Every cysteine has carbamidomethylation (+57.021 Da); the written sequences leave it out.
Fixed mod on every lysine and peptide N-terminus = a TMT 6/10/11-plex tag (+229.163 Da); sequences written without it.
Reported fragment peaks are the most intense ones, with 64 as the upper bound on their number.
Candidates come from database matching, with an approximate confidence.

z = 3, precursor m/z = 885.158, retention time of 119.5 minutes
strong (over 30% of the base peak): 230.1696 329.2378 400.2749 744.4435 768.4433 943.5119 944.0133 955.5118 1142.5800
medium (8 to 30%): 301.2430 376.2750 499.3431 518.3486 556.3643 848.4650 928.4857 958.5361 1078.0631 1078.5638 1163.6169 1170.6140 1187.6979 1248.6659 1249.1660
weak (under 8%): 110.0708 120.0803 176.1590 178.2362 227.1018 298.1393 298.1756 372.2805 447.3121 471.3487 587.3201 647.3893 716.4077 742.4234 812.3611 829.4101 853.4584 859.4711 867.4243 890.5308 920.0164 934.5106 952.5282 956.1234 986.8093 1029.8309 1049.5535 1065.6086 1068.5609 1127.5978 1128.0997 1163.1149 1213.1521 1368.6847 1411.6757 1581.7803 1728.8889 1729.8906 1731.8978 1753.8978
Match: VAVGPDPSLVYRPDVDPEAAK
How sure: 99%
Competing matches: n/a
Molecular formula: C114[13C]8H195N27[15N]2O36
Calculated mass: 2652.4529 Da
Share of listed intensity explained: 79%
Cleavages seen: 15 of 20
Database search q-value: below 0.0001
Taxon: Felis catus
Residues the ladder does not order: P5-D6, P7-S8, V10-R12, P13-D14
Ions assigned: 944.0133: y15++ isotope, 744.4435: y5+, 943.5119: y15++, 768.4433: b6+, 230.1696: whole tag, 955.5118: b16++, 400.2749: b2+, 329.2378: b1+, 499.3431: b3+, 301.2430: a1+, 376.2750: y1+, 1078.5638: y18++ isotope, 518.3486: y3+, 556.3643: b4+, 848.4650: b14++, 1170.6140: y9+, 1078.0631: y18++, 958.5361: y7+, 1128.0997: y19++ isotope, 934.5106: b8-H2O+, 447.3121: y2+, 1163.1149: y20++, 471.3487: a3+, 372.2805: a2+, 742.4234: b12++, 1065.6086: b9+, 859.4711: y6+, 952.5282: b8+, 1127.5978: y19++, 716.4077: int(PSLVYR), 298.1756: int(PSL), 1068.5609: b18++, 1049.5535: y17++, 227.1018: int(PE), 647.3893: y4+, 298.1393: int(PEA)

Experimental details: The sample under study is from Felis catus. The sample: material: kidney cortex. The proteins underwent trypsin digestion. What were the spectra measured on? Orbitrap Fusion Lumos.